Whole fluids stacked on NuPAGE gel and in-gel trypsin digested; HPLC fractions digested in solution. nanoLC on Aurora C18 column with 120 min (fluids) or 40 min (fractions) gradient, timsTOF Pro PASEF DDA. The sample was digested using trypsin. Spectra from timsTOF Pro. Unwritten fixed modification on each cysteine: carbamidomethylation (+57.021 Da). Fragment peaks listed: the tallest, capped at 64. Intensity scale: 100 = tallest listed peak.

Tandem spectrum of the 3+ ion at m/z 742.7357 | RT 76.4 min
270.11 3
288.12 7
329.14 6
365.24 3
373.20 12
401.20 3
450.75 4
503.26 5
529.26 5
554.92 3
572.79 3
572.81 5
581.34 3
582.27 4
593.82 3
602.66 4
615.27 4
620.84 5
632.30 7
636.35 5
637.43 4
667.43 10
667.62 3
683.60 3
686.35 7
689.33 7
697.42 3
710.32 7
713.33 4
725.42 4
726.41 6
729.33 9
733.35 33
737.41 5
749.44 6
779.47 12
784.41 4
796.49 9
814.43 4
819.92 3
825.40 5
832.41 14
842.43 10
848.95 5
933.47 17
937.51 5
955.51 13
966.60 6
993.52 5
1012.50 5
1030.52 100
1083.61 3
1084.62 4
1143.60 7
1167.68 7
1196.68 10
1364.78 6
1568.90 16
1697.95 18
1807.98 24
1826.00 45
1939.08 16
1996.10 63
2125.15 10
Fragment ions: y4+ at 503.26, y5+ +E at 632.30, y6+ +T at 733.35, y7+ +V at 832.41, y8+ +T at 933.47, y9+ +P at 1030.52, y10+ +I at 1143.60, y11++ +K at 636.35, y13++ +LL at 749.44, y14+ +A at 1568.90, y15+ +E at 1697.95, y16+ +Q at 1826.00, y17+ +I at 1939.08, y18+ +G at 1996.10, y19+ +E at 2125.15, b3+ +TEG at 288.12, b4+ +I at 401.20, b5+ +Q at 529.26, b7+ +EA at 729.33, b8+ +L at 842.43, b9+ +L at 955.51, b10+ +K at 1083.61, b11+ +I at 1196.68, y5-NH3+ at 615.27, y9-H2O+ at 1012.50, y16-H2O+ at 1807.98, b3-H2O+ at 270.11, b8-NH3+ at 825.40, b9-H2O+ at 937.51, a4+ at 373.20, a8+ at 814.43, int. QEA at 329.14, b10+ 13C at 1084.62
Peptide call: TEGIQEALLKIPTVTENVDR
How sure: 99%
Elemental formula: C96H164N26O34
Calculated mass: 2225.1903 Da
Backbone bonds with an ion: 16 of 19
Precursor neutral mass: 2225.185 Da